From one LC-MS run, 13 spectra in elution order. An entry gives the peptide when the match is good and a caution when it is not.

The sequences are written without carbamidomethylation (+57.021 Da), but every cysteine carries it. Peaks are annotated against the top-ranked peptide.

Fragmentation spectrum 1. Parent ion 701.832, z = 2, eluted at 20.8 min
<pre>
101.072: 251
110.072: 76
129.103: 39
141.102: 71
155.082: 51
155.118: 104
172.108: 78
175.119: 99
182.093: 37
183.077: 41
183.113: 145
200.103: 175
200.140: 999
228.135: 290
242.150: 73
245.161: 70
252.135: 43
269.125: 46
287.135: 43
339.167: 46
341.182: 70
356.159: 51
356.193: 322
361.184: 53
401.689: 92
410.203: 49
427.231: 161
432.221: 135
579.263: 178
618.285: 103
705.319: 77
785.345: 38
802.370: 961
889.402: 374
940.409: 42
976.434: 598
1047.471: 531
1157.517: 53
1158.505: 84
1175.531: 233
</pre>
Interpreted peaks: {"175.119": "y1", "361.184": "y3", "432.221": "y4", "618.285": "y6", "705.319": "y7", "802.370": "y8", "401.689": "y8++", "889.402": "y9", "976.434": "y10", "1047.471": "y11", "1175.531": "y12", "228.135": "b2", "356.193": "b3", "427.231": "b4", "287.135": "y2-NH3", "785.345": "y8-NH3", "1157.517": "y12-H2O", "1158.505": "y12-NH3", "579.263": "y12-H2O++", "339.167": "b3-NH3", "410.203": "b4-NH3", "200.140": "a2", "172.108": "internal QA-CO", "200.103": "internal QA", "242.150": "internal IQ", "101.072": "immonium Q"}
Sequences that fit:
#1 NIQASSPSGEAGER | confident
Share of listed intensity explained: 87%
Bonds covered: 10 of 13
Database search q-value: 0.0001
Organism: Sparus aurata
Neutral mass: 1401.649 Da

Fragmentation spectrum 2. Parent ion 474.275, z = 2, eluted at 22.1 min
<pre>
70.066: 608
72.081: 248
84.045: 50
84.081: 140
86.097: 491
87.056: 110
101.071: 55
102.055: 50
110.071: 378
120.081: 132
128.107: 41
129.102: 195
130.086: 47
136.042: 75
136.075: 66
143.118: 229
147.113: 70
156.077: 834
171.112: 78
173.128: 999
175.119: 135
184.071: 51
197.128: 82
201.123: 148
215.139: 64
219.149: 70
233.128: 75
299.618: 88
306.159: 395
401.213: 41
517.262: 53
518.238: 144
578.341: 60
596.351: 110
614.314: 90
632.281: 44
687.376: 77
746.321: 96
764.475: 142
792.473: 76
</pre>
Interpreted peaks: {"156.077": "y1", "596.351": "b6", "792.473": "b8", "578.341": "b6-H2O", "764.475": "a8", "70.066": "immonium P", "72.081": "immonium V", "110.071": "immonium H"}
Sequences that fit:
#1 RGVPVSPVH | probable
Share of listed intensity explained: 35%
Bonds covered: 2 of 8
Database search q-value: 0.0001
Organism: Sparus aurata
Neutral mass: 946.535 Da

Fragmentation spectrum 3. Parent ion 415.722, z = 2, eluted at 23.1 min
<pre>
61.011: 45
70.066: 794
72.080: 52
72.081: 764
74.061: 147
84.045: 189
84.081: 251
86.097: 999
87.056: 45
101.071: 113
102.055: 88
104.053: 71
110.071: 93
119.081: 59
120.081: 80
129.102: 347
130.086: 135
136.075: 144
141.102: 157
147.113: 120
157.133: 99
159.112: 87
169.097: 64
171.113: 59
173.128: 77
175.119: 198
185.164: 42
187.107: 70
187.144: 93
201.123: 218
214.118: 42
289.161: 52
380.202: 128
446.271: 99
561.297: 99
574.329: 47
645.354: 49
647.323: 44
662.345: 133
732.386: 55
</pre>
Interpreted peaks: {"175.119": "y1", "446.271": "y4", "561.297": "y5", "662.345": "y6", "380.202": "y7++", "169.097": "b2", "141.102": "a2", "70.066": "immonium P", "74.061": "immonium T", "86.097": "immonium L/I"}
Sequences that fit:
#1 APTDLTGR | confident
Share of listed intensity explained: 44%
Bonds covered: 5 of 7
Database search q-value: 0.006
Organism: Sparus aurata
Neutral mass: 829.429 Da

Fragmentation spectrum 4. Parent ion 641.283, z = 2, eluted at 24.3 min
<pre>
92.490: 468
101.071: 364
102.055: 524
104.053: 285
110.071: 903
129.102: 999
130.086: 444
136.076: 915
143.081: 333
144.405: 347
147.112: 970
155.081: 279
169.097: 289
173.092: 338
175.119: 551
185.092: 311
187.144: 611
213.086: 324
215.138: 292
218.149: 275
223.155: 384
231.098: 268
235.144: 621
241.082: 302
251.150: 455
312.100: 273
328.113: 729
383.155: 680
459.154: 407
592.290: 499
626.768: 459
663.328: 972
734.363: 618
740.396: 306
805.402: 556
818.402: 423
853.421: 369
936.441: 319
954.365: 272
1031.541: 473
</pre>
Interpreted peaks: {"147.112": "y1", "592.290": "y6", "663.328": "y7", "734.363": "y8", "805.402": "y9", "936.441": "y10", "129.102": "y1-H2O", "130.086": "y1-NH3", "241.082": "b2-H2O", "328.113": "b3-H2O", "459.154": "b4-H2O", "102.055": "a1", "231.098": "a2", "104.053": "immonium M"}
Sequences that fit:
#1 EESMAAAGSSVDK | confident
Share of listed intensity explained: 41%
Bonds covered: 6 of 12
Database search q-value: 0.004
Organism: Sparus aurata
Neutral mass: 1280.551 Da

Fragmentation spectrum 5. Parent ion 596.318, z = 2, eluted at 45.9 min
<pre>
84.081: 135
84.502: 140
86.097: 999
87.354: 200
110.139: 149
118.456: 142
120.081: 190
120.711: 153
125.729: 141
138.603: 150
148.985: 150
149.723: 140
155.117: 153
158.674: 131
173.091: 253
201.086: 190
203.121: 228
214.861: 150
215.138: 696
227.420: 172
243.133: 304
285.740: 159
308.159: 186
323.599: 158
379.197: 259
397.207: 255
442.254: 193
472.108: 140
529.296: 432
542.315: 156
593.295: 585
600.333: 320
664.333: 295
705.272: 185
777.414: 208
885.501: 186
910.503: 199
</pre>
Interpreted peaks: {"593.295": "y5", "664.333": "y6", "777.414": "y7", "243.133": "b2", "529.296": "y5-CH4SO", "600.333": "y6-CH4SO", "885.501": "y9-CH4SO", "397.207": "b4-H2O", "215.138": "a2", "84.081": "immonium K-NH3", "86.097": "immonium L/I"}
Sequences that fit:
#1 EITALAPTTM(ox)K | probable
Share of listed intensity explained: 50%
Bonds covered: 4 of 10
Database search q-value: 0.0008
Organism: Sparus aurata
Neutral mass: 1190.621 Da

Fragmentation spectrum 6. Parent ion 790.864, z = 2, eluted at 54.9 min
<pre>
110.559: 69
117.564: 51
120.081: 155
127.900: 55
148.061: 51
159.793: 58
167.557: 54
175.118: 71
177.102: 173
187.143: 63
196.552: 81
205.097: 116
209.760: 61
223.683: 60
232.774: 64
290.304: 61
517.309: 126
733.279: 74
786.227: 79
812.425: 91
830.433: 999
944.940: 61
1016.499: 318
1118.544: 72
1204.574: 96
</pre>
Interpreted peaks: {"175.118": "y1", "517.309": "y5", "830.433": "y8", "1016.499": "y10", "1204.574": "y12", "205.097": "b2", "812.425": "y8-H2O", "733.279": "b8-H2O", "177.102": "a2", "120.081": "immonium F"}
Sequences that fit:
#1 GFGDSTGEPSEAGLTR | probable
Share of listed intensity explained: 70%
Bonds covered: 6 of 15
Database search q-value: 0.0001
Neutral mass: 1579.713 Da

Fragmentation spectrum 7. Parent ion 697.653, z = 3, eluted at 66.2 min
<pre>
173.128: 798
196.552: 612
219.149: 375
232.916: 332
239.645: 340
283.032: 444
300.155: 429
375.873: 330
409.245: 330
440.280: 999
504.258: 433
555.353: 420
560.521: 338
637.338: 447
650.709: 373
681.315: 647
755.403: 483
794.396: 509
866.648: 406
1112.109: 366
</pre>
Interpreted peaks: {"409.245": "y3", "637.338": "y5", "681.315": "b6", "794.396": "b7"}
Sequences that fit:
#1 QAHLCALAANCDEPMYVK | possible
Neutral mass: 2089.937 Da

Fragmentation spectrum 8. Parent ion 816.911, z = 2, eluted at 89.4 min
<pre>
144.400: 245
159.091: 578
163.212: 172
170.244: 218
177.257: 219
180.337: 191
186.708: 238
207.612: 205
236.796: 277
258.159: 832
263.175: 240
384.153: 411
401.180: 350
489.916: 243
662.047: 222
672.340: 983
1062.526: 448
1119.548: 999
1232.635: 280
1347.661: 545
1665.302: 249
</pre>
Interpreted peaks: {"672.340": "y6", "1062.526": "y10", "1119.548": "y11", "1232.635": "y12", "1347.661": "y13", "401.180": "b3", "258.159": "a2", "159.091": "immonium W"}
Sequences that fit:
#1 WVDLGGAYVGPTQNR | probable
Share of listed intensity explained: 62%
Bonds covered: 5 of 14
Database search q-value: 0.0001
Organism: Sparus aurata
Neutral mass: 1631.807 Da

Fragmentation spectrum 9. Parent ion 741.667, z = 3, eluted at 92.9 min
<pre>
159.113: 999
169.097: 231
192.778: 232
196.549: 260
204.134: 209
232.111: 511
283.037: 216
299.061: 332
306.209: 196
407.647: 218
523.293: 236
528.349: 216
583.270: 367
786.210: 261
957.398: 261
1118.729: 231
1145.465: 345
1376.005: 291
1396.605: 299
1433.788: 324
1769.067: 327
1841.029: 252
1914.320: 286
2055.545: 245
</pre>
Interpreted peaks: {"204.134": "y2", "583.270": "y5", "957.398": "y8", "1145.465": "y10", "169.097": "b2-H2O", "159.113": "a2"}
Sequences that fit:
#1 SVCVDPAVHLGMVCDYTDGK | possible
Neutral mass: 2221.979 Da

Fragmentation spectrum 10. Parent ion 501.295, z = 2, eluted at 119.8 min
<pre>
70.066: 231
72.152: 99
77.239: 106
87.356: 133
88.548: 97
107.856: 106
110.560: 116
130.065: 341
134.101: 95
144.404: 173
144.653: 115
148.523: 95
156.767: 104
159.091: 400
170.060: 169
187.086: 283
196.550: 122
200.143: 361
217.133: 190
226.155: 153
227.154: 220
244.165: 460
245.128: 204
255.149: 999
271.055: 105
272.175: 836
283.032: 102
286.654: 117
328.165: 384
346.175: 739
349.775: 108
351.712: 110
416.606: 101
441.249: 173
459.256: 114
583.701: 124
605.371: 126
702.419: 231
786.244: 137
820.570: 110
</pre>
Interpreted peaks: {"244.165": "y2", "605.371": "y5", "702.419": "y6", "351.712": "y6++", "226.155": "y2-H2O", "272.175": "a2", "328.165": "internal PFT-H2O", "346.175": "internal PFT", "70.066": "immonium P", "159.091": "immonium W"}
Sequences that fit:
#1 WLPFTIPK | probable
Share of listed intensity explained: 41%
Bonds covered: 3 of 7
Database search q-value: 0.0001
Organism: Sparus aurata
Neutral mass: 1000.575 Da

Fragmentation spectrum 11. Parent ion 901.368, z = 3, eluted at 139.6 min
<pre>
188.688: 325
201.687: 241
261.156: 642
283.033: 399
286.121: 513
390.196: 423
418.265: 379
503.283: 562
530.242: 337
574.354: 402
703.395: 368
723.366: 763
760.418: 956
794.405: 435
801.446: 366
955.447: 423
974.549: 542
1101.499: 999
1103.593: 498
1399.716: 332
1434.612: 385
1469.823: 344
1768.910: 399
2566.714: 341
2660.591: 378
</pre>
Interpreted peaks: {"261.156": "y3", "390.196": "y4", "503.283": "y5", "723.366": "y7", "794.405": "y8", "1101.499": "y10", "1434.612": "y13", "286.121": "internal PGM"}
Sequences that fit:
#1 DCENSYPGMITDAM(ox)FCAGYLEGGK | likely
#2 DCENSYPGM(ox)ITDAMFCAGYLEGGK | unlikely
Neutral mass: 2701.082 Da
Probably co-isolated: KPTLPYTPGTDVAGVVETIGEGVTAVK, 3+, precursor 900.49. Ions: y4 418.265, y6 574.354, y7 703.395, y8 760.418, b7 801.446, y10 974.549, y11 1103.593

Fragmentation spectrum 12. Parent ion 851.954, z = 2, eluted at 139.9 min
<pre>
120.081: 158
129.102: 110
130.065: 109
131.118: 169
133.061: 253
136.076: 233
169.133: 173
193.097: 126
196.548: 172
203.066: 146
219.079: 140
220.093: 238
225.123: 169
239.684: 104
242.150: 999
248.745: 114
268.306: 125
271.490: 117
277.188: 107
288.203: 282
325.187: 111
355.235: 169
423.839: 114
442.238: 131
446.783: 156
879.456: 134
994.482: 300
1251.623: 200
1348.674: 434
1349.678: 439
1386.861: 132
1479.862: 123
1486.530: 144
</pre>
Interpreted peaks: {"288.203": "y2", "879.456": "y7", "994.482": "y8", "1251.623": "y11", "1348.674": "y12", "242.150": "b2", "355.235": "b3", "225.123": "b2-NH3", "136.076": "immonium Y", "1349.678": "y12 13C"}
Sequences that fit:
#1 IQLPTGVDAYLEDLR | probable
Share of listed intensity explained: 51%
Bonds covered: 6 of 14
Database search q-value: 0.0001
Organism: Sparus aurata
Neutral mass: 1701.893 Da

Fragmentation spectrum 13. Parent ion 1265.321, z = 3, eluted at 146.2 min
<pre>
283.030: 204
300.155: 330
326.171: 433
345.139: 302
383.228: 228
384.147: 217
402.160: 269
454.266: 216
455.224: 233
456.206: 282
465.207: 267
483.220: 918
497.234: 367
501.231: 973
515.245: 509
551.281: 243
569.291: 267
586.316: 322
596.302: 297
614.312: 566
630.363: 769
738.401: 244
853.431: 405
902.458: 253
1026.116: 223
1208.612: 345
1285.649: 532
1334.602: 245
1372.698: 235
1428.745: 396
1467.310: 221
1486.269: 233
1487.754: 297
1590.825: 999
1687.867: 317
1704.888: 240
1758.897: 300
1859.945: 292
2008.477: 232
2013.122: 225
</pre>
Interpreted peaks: {"630.363": "y5", "551.281": "y9++", "1285.649": "y11", "1487.754": "y13", "1687.867": "y15", "1758.897": "y16", "1859.945": "y17", "1590.825": "y29++", "1704.888": "y31++", "501.231": "b6", "614.312": "b7", "483.220": "b6-H2O", "596.302": "b7-H2O", "586.316": "a7", "300.155": "internal ADI", "326.171": "internal DIP", "345.139": "internal SAAD"}
Sequences that fit:
#1 VGSAADIPLDIGELDLNQLTASLTTPSGREEPCLLK | probable
Share of listed intensity explained: 56%
Bonds covered: 10 of 35
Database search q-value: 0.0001
Organism: Sparus aurata
Neutral mass: 3792.941 Da

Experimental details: The biological source of the sample is Sparus aurata. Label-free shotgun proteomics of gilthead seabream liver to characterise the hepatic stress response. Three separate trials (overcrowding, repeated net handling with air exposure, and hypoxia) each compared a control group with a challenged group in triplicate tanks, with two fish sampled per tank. Recorded for this sample: material: liver; trial: hypoxia; time: 48 h. The peptides result from digestion with trypsin. The data come from Q Exactive.